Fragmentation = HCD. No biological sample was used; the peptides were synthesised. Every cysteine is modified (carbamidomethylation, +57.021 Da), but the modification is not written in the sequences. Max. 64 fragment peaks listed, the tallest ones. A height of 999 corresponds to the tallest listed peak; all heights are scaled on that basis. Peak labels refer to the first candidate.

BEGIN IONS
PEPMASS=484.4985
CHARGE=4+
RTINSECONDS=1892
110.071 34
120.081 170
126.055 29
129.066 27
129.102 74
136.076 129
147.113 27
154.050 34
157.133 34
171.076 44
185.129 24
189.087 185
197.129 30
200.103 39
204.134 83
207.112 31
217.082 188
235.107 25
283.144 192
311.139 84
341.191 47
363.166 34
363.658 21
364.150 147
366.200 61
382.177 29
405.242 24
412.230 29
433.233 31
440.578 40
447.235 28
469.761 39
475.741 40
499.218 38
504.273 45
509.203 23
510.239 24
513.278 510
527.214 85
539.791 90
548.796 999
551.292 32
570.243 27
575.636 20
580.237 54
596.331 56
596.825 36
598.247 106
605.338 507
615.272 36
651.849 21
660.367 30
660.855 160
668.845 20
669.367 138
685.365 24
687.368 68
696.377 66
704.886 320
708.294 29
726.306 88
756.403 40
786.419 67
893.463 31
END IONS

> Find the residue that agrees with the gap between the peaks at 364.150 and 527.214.
A residue mass of 163.063, that of tyrosine (Y), matches the observed gap of 163.064.

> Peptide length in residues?
17 residues in total.

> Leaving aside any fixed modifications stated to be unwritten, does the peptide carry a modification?
No modification to report.

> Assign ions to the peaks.
y10 2+ = 548.796, y9 2+ = 513.278, y11 2+ = 605.338, y13 2+ = 704.886, int. FY-CO = 283.144, b2 = 217.082, a2 = 189.087, F immonium = 120.081, y12-NH3 2+ = 660.855, b3 = 364.150, y12 2+ = 669.367, Y immonium = 136.076, b5 = 598.247, y10-H2O 2+ = 539.791, b6 = 726.306, b4 = 527.214, int. FY = 311.139, y2 = 204.134, y1-H2O = 129.102, y14 2+ = 786.419, y13-NH3 2+ = 696.377, y10 3+ = 366.200, y11-H2O 2+ = 596.331, b5-H2O = 580.237, y3 = 341.191, y9-H2O 2+ = 504.273, y8 2+ = 469.761, int. AQ = 200.103, a4 = 499.218, y11-NH3 2+ = 596.825, H immonium = 110.071, int. IA-CO = 157.133, int. YAQ = 363.166, int. YA-CO = 207.112, y12-H2O 2+ = 660.367, int. FYA = 382.177, b6-H2O = 708.294, y4 = 412.230, y1 = 147.113, int. YA = 235.107, y7 2+ = 405.242, int. IA = 185.129, b4-H2O = 509.203

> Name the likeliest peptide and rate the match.
- SEFYAQIASERLQAHGK	0.99

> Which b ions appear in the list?
b2, b3, b4, b5 and b6.

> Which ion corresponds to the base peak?
m/z 548.796 represents y10 2+, namely the last 10 residues (ASERLQAHGK), charge 2+.